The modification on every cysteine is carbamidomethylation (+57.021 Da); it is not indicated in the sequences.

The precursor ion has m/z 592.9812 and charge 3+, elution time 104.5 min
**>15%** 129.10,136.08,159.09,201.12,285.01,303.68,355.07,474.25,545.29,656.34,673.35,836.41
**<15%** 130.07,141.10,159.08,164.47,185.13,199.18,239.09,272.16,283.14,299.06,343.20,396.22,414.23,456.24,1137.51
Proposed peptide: AAISAILDWYQAPTEK
Certainty: fairly high
Close rivals: none
Elemental formula: C82H125N19O25 | Monoisotopic mass: 1775.9094 Da | Matched intensity: 62% | Backbone bonds with an ion: 7 of 15 | Neutral mass: 1775.922 Da | Order taken from the database: A1-S4, D8-W9, P13-K16
Fragment ions:
| m/z | ion |
|---|---|
| 129.10 | y1-H2O |
| 130.07 | y2-NH3++ |
| 136.08 | immonium Y |
| 159.09 | immonium W |
| 185.13 | internal AI |
| 201.12 | internal IS |
| 272.16 | internal AIS |
| 343.20 | b4 |
| 396.22 | b5-H2O |
| 414.23 | b5 |
| 456.24 | y4-H2O |
| 474.25 | y4 |
| 545.29 | y5 |
| 673.35 | y6 |
| 836.41 | y7 |
| 1137.51 | y9 |

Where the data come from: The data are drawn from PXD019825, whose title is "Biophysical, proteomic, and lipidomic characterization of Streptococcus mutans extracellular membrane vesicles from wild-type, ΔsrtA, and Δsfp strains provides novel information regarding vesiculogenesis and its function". The sample comes from Streptococcus mutans serotype C. The sample: material: cytoplasmic membrane; medium: Terleckyj defined medium; genotype: wild type. enzyme=trypsin. The mass spectrometer was Q Exactive HF.